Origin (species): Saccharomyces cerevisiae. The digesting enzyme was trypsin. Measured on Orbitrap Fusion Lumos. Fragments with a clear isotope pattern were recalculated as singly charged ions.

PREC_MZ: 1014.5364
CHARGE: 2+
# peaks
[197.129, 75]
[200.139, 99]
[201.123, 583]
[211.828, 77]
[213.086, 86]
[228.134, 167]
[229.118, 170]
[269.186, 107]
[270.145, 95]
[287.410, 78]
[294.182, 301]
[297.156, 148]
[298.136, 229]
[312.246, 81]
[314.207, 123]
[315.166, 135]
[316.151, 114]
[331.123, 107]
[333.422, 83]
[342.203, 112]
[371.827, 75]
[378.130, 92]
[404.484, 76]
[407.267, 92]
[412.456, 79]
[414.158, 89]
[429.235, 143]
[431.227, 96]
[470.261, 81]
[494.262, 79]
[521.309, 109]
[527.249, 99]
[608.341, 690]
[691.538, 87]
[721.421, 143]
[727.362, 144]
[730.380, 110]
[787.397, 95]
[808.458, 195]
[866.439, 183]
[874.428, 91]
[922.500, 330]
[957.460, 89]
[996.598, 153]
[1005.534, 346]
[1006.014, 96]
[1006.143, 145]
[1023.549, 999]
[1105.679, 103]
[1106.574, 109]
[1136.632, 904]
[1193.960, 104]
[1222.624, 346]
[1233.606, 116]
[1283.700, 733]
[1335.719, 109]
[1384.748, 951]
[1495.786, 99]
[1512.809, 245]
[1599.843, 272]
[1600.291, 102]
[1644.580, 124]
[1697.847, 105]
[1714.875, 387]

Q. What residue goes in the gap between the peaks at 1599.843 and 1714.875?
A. The difference is 115.032, which corresponds to aspartate (D), residue mass 115.027.

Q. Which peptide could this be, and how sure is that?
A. SLIDSQTFLTNSISNIFK
Confidence in the match: 99%

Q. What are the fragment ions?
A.
1023.549 → y9
1384.748 → y12
1136.632 → y10
1283.700 → y11
608.341 → y5
201.123 → b2
1714.875 → y15
1005.534 → b9
922.500 → y8
294.182 → y2
1599.843 → y14
1512.809 → y13
808.458 → y7
229.118 → internal ID
228.134 → internal NI
297.156 → internal NSI-H2O
727.362 → b7-H2O
429.235 → b4
721.421 → y6
315.166 → internal NSI
314.207 → b3
316.151 → internal IDS
342.203 → internal LID
521.309 → y4
1106.574 → b10
331.123 → internal DSQ
1697.847 → y15-NH3
1495.786 → y13-NH3
200.139 → internal NI-CO
407.267 → y3
874.428 → b8-H2O